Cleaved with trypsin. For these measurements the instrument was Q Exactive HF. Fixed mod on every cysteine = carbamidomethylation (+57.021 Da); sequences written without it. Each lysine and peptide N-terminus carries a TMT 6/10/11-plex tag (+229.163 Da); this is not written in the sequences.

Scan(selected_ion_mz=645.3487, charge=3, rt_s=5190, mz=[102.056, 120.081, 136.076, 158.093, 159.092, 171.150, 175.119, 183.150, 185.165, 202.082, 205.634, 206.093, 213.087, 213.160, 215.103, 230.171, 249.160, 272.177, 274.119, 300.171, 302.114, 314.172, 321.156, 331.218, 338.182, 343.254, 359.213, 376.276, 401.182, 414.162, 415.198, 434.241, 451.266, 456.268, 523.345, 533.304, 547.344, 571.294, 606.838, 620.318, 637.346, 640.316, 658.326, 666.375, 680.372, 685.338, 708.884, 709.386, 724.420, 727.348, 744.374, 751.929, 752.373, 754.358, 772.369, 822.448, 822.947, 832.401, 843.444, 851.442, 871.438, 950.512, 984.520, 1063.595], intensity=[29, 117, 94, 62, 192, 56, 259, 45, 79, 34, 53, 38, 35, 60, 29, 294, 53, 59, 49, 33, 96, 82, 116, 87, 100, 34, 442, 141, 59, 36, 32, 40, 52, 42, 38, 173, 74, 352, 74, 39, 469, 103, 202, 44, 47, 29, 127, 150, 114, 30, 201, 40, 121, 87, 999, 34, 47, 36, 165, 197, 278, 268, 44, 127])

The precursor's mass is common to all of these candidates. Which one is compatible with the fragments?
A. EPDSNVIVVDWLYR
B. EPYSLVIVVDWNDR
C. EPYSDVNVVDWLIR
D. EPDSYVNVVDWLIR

Choice A, EPDSNVIVVDWLYR. Ion matches (b and y): 15 for A, 3 for B, 3 for C and 5 for D.

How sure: firm, 99%
Peak annotations:
102.06  imm. E
136.08  imm. Y
158.09  y1-NH3
159.09  imm. W
175.12  y1
185.17  internal VI-CO
202.08  internal SN
213.09  internal PD
213.16  internal VI
215.10  internal VD
230.17  whole tag
272.18  internal WL-CO
274.12  internal DW-CO
300.17  internal WL
302.11  internal DW
314.17  internal VVD
321.16  y2-NH3
331.22  a1
338.18  y2
359.21  b1
401.18  internal VDW
414.16  internal PDSN
415.20  internal DWL
434.24  y3-NH3
451.27  y3
456.27  b2
571.29  b3
620.32  y4-NH3
637.35  y4
640.32  b4-H2O
658.33  b4
744.37  a5
752.37  y5
754.36  b5-H2O
772.37  b5
843.44  a6
851.44  y6
871.44  b6
950.51  y7
984.52  b7
1063.60  y8